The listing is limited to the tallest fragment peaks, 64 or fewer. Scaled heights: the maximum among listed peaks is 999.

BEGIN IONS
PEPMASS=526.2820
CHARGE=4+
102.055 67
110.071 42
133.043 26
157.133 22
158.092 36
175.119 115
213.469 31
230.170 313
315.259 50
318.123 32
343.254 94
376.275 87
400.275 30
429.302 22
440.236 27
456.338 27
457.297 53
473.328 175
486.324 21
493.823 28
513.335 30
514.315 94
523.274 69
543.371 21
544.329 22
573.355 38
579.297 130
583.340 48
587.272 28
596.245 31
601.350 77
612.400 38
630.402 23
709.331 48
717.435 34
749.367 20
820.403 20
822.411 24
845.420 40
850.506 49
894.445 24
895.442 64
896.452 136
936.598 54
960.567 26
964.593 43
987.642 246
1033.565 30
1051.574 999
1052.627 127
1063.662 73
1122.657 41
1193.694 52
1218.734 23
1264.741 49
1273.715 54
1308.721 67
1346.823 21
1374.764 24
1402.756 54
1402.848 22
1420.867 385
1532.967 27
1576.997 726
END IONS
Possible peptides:
1. [TMT6plex]-LGGGSEDAK[TMT6plex]EIM[Oxidation]QHR [99%]
PTMs: a TMT 6/10/11-plex tag on the N-terminus, a TMT 6/10/11-plex tag on K9 and oxidation on M12; Elemental formula: C82[13C]8H150N24[15N]2O29S; Monoisotopic mass: 2101.0992 Da; Error: -0.1 ppm; Cleavages seen: 11 of 14; From protein: RAC-alpha serine/threonine-protein kinase (AKT1, P31749); Location: 392-406; Observed mass: 2101.099 Da; Residues whose order the peaks leave open: E6-D7, A8-K9, Q13-H14
Assigned peaks: 175.119 (y(1)), 440.236 (y(3)), 587.272 (y(4)), 343.254 (b(1)), 400.275 (b(2)), 457.297 (b(3)), 514.315 (b(4)), 601.350 (b(5)), 845.420 (b(7)), 1273.715 (b(9)), 1402.756 (b(10)), 158.092 (y(1)-17), 523.274 (y(4)-64), 1122.657 (y(7)-64), 1193.694 (y(8)-64), 1308.721 (y(9)-64), 583.340 (b(5)-18), 315.259 (a(1)), 429.302 (a(3)), 486.324 (a(4)), 573.355 (a(5)), 1374.764 (a(10)), 102.055 (Imm-E), 110.071 (Imm-H), 230.170 (intact tag)

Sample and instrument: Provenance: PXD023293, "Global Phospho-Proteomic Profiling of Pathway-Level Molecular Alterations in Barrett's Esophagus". Organism(s): Homo sapiens. The sample was digested using trypsin. Recorded on Q Exactive HF-X. Processing: isotope clusters collapsed and converted to charge 1; other peaks left as measured.